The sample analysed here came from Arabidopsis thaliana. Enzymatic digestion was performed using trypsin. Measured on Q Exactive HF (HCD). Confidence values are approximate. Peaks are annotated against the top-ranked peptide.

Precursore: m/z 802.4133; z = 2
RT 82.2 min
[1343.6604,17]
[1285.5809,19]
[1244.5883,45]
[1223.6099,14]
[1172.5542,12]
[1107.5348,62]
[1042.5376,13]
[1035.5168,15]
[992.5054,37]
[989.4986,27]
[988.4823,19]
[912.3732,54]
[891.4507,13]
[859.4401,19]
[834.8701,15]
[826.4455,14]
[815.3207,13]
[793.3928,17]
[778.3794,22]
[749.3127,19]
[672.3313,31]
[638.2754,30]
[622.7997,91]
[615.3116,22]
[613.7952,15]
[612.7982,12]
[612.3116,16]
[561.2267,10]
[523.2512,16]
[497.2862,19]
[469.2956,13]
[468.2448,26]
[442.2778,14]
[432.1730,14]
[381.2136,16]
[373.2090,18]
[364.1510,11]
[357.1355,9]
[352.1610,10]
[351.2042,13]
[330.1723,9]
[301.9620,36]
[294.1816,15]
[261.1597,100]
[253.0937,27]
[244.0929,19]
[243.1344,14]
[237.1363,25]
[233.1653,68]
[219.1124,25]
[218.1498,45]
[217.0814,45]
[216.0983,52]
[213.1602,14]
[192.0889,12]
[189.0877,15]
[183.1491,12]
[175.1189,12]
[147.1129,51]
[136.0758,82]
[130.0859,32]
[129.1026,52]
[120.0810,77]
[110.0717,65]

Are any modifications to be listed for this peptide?
None to report.

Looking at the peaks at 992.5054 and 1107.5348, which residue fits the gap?
Here the gap is 115.0294, a match for aspartate (D) with its residue mass of 115.0269.

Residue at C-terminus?
Lysine (K)

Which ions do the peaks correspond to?
110.0717 -> H immonium | 120.0810 -> F immonium | 129.1026 -> y1-H2O | 130.0859 -> y1-NH3 | 136.0758 -> Y immonium | 147.1129 -> y1 | 189.0877 -> DT-CO internal | 213.1602 -> LV internal | 217.0814 -> DT internal | 218.1498 -> y2 | 233.1653 -> a2 | 237.1363 -> VH internal | 253.0937 -> HD internal | 261.1597 -> b2 | 352.1610 -> VHD internal | 381.2136 -> y3 | 468.2448 -> y4 | 497.2862 -> b4 | 612.3116 -> b5 | 613.7952 -> y10-H2O++ | 615.3116 -> y5 | 622.7997 -> y10++ | 672.3313 -> y11++ | 778.3794 -> y6 | 826.4455 -> b7 | 891.4507 -> y7 | 989.4986 -> b8 | 992.5054 -> y8 | 1107.5348 -> y9 | 1223.6099 -> b10 | 1244.5883 -> y10 | 1343.6604 -> y11

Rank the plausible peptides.
FLVHDTLYFSYAK, very high, 99%

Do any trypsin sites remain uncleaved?
No.